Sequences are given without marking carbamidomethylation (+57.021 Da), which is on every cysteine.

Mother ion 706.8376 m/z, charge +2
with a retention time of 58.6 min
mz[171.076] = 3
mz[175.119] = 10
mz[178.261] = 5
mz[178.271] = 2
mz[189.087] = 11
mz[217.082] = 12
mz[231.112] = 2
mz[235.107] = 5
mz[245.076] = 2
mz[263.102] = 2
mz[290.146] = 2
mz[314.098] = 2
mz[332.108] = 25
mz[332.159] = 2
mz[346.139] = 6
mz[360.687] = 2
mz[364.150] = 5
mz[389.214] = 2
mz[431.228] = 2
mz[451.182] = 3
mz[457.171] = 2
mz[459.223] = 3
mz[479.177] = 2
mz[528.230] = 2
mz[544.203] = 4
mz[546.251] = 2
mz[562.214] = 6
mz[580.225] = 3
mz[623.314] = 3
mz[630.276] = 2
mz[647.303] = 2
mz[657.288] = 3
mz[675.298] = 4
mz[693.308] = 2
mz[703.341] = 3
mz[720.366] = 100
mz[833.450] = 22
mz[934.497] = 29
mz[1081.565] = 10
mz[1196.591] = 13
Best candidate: SEDFTLPAYVDR
P(correct): 99%
Lower-ranked matches: none found
PTMs: none | Molecular formula: C63H93N15O22 | Calculated monoisotopic mass: 1411.6620 Da | Precursor mass error: -0.9 ppm | Cleavages seen: 9 of 11 | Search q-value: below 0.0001 | Order not shown by the fragments: S1-E2, A8-Y9
Labelled peaks: 175.119 y(1), 189.087 a(2), 217.082 b(2), 235.107 internal AY, 245.076 internal ED, 263.102 internal DF, 290.146 y(2), 314.098 b(3)-18, 332.108 b(3), 332.159 internal PAY, 346.139 internal DFT-18, 360.687 y(6)^2, 364.150 internal DFT, 389.214 y(3), 431.228 internal PAYV, 451.182 a(4), 479.177 b(4), 546.251 internal PAYVD, 562.214 b(5)-18, 580.225 b(5), 623.314 y(5), 675.298 b(6)-18, 693.308 b(6), 703.341 y(6)-17, 720.366 y(6), 833.450 y(7), 934.497 y(8), 1081.565 y(9), 1196.591 y(10)

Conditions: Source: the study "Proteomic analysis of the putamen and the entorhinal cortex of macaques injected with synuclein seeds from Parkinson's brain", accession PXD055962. Conditions of this sample: organism: Papio (baboon). Proteolysis: trypsin. Mass spectrometer: Orbitrap Fusion Lumos. Fragmentation method: HCD.